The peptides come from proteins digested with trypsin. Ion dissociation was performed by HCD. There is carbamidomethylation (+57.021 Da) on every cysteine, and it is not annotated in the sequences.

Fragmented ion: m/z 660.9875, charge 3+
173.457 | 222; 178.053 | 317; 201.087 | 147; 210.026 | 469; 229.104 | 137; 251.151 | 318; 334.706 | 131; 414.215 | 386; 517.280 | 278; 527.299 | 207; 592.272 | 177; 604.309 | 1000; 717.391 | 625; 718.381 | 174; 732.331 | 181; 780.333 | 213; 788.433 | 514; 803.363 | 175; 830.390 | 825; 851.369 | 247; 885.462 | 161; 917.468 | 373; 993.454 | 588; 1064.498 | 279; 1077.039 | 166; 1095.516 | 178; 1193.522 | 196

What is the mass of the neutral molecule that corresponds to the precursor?
Result 1979.941 Da; calc: (m/z − 1.00728) × 3.

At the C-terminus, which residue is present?
K (lysine).

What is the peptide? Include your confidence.
LHYIMGDYAEALSNQQK
Match probability: 0.99

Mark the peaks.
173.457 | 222 none; 178.053 | 317 none; 201.087 | 147 AE internal; 210.026 | 469 none; 229.104 | 137 none; 251.151 | 318 b2; 334.706 | 131 none; 414.215 | 386 b3; 517.280 | 278 y4; 527.299 | 207 b4; 592.272 | 177 none; 604.309 | 1000 y5; 717.391 | 625 y6; 718.381 | 174 none; 732.331 | 181 none; 780.333 | 213 none; 788.433 | 514 y7; 803.363 | 175 none; 830.390 | 825 b7; 851.369 | 247 none; 885.462 | 161 none; 917.468 | 373 y8; 993.454 | 588 b8; 1064.498 | 279 b9; 1077.039 | 166 none; 1095.516 | 178 none; 1193.522 | 196 b10

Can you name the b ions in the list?
b2, b3, b4, b7, b8, b9 and b10.

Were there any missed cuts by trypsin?
Count: 0.

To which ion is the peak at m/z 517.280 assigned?
Peak at m/z 517.280, assigned y4: the last 4 residues (NQQK), charge 1+.

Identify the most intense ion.
Assignment for m/z 604.309: y5, i.e. the last 5 residues (SNQQK), charge 1+.